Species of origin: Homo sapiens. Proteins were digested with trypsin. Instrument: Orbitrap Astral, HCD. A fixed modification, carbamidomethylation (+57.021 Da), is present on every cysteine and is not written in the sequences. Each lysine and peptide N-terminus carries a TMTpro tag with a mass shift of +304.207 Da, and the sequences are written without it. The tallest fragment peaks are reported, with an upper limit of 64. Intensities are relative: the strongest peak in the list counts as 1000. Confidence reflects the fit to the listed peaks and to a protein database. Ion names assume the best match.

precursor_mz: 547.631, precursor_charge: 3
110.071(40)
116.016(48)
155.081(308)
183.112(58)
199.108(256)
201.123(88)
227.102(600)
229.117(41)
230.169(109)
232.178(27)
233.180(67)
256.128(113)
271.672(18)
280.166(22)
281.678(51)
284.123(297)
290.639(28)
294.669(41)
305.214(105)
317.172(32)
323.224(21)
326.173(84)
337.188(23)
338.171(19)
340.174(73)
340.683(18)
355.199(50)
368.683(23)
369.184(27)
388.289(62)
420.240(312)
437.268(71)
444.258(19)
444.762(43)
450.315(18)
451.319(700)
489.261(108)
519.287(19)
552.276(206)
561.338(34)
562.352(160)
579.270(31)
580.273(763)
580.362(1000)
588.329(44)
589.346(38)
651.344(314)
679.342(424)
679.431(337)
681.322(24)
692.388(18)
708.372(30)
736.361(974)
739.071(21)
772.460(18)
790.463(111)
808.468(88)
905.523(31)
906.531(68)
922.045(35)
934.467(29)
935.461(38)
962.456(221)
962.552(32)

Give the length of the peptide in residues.
9 residues.

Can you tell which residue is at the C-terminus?
K = lysine.

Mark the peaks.
y1 = 451.319 | y2 = 580.362 | y3 = 679.431 | y4 = 808.468 | y5 = 905.523 | y6 = 962.552 | b1 = 420.240 | b2 = 580.273 | b3 = 679.342 | b4 = 736.361 | b6 = 962.456 | y2-H2O = 562.352 | y2-H2O++ = 281.678 | y4-H2O = 790.463 | y5-H2O++ = 444.258 | a2 = 552.276 | a3 = 651.344 | a6 = 934.467 | int GP = 155.081 | int PE-CO = 199.108 | int EV-CO = 201.123 | int PE = 227.102 | int EV = 229.117 | int GPE = 284.123 | int PEV = 326.173 | tag ion = 305.214

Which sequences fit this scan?
1) DCVGPEVEK: 0.99

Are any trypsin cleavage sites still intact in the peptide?
Zero.

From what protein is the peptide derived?
Phosphoglycerate kinase 1 (PGK1, P00558), residues 98 to 106.

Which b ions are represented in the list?
b1, b2, b3, b4 and b6.